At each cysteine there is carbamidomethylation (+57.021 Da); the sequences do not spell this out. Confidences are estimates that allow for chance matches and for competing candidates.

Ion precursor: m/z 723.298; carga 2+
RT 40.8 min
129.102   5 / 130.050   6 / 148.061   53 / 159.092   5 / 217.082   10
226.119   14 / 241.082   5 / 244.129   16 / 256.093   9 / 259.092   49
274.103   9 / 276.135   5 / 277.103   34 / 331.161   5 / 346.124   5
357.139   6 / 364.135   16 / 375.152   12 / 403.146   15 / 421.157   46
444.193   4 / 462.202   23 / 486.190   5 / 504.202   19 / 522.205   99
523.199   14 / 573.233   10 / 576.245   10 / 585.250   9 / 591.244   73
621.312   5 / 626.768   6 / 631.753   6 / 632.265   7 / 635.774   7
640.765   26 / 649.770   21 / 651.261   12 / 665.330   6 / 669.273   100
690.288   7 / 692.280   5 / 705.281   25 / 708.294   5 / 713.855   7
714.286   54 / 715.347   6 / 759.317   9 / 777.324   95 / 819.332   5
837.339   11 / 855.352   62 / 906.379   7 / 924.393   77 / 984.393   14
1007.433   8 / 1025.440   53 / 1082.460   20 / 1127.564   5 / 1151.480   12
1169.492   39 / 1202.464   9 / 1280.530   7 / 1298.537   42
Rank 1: DKSMEWFTGSEE (very strong)
Modifications: none
Monoisotopic mass: 1444.5817 Da
Cleavages seen: 10 of 11
Peak annotations:
m/z 669.273: y6
m/z 522.205: y5
m/z 777.324: b6
m/z 924.393: b7
m/z 591.244: b5
m/z 855.352: y7
m/z 714.286: parent-18(2+)
m/z 148.061: y1
m/z 1025.440: b8
m/z 259.092: y2-18
m/z 421.157: y4
m/z 1298.537: b11
m/z 1169.492: b10
m/z 277.103: y2
m/z 640.765: b11-18(2+)
m/z 462.202: b4
m/z 649.770: b11(2+)
m/z 1082.460: b9
m/z 244.129: b2
m/z 364.135: y3
m/z 403.146: y4-18
m/z 226.119: b2-18
m/z 984.393: y8
m/z 651.261: y6-18
m/z 1151.480: b10-18
m/z 375.152: int. TGSE
m/z 837.339: y7-18
m/z 576.245: b10-18(2+)
m/z 573.233: b5-18
m/z 217.082: int. SE
m/z 274.103: int. GSE
m/z 759.317: b6-18
m/z 1202.464: y10
m/z 256.093: int. GSE-18
m/z 585.250: b10(2+)
m/z 1007.433: b8-18
m/z 906.379: b7-18
m/z 1280.530: b11-18
m/z 130.050: y1-18
m/z 159.092: Imm-W
m/z 331.161: b3
m/z 346.124: y3-18
m/z 444.193: b4-18

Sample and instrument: Conditions of this sample: run type: standard. These are HCD spectra. No biological sample was used; the peptides were synthesised.